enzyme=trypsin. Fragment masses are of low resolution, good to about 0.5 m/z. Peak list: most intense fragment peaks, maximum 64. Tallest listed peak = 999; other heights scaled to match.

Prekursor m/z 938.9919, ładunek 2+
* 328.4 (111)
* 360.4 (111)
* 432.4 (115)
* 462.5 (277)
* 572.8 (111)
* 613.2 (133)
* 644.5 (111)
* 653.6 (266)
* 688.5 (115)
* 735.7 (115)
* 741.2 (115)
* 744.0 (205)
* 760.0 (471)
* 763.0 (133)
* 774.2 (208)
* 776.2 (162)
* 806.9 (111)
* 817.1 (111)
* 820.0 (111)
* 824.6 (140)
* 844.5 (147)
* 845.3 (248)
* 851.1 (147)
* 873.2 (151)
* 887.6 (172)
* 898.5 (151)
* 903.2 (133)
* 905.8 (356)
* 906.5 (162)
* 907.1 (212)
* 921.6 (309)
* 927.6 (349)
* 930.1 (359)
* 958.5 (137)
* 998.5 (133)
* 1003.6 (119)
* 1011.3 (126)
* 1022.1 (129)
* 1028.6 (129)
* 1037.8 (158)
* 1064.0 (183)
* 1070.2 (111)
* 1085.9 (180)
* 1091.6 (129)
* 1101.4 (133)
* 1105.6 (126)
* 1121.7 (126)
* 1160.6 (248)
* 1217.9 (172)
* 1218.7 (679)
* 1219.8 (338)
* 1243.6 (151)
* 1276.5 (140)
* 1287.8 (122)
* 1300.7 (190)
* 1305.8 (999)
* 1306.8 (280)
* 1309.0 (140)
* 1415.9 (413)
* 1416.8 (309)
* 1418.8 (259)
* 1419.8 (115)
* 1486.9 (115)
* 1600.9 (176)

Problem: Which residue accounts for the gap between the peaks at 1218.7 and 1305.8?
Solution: That is a gap of 87.1, so it matches serine (S) (residue mass 87.0).

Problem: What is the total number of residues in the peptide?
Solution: 17 residues.

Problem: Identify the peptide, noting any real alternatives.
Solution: LMDVISPTDKTVDALMK
Estimated confidence: confident, 99%

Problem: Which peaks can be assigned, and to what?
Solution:
1305.8: y12+
1218.7: y11+
1415.9: b13+
930.1: parent-H2O++
905.8: y8+
1219.8: y11+ isotope
1416.8: b13+ isotope
1306.8: y12+ isotope
462.5: y4+
653.6: y12++
1418.8: y13+
1300.7: b12+
887.6: y8-H2O+
1121.7: y10+
1287.8: y12-H2O+
1003.6: y9-NH3+
1419.8: y13+ isotope
1486.9: b14+
360.4: b3+
817.1: y15++